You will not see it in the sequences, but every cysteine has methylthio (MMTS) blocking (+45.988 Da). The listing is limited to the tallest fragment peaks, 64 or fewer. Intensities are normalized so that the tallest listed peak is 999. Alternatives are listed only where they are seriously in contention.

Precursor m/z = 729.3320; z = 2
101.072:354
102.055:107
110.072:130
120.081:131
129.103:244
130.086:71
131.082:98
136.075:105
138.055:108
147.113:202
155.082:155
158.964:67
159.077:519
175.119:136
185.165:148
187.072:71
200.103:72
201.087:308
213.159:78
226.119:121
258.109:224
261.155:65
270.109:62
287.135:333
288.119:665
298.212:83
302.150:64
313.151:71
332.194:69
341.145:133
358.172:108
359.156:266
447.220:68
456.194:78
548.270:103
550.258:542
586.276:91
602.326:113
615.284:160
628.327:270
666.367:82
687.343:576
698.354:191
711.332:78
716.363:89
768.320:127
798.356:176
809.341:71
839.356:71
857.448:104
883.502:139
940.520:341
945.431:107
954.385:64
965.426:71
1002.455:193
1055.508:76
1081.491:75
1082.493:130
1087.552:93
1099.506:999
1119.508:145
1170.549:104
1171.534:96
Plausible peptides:
1) TGQ(deam)APGFSYTDANK (0.98)
Mods: deamidation on Q3
Molecular formula: C63H92N16O24
Intensity explained: 53%
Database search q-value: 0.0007
Residues whose order the peaks leave open: T1-G2, F7-S8
Fragment assignments: y10 1099.506, b3 288.119, y10++ 550.258, b2 159.077, internal Q(deam)A 201.087, b4 359.156, y1-H2O 129.103, internal GQ(deam)A 258.109, y1 147.113, y9 1002.455, internal PG 155.082, b4-H2O 341.145, immonium F 120.081, internal APG 226.119, y8 945.431, immonium Y 136.075, y11 1170.549, y5 548.270, a2 131.082, y6 711.332, y10-H2O 1081.491, y1-NH3 130.086, internal GQ(deam) 187.072, y3 332.194, y4 447.220, y2 261.155, internal PGF 302.150, b3-H2O 270.109

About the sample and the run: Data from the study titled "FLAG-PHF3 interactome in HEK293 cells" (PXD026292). The sample was sourced from Homo sapiens. Sample details: strain: HEK293T; material: cells (anti-FLAG immunoprecipitate); treatment: empty vector control; time: 48 h after transfection; extract: glycine eluate, trypsin digest. Enzyme: trypsin. The peptide ions were fragmented by HCD; the mass spectrometer was Q Exactive.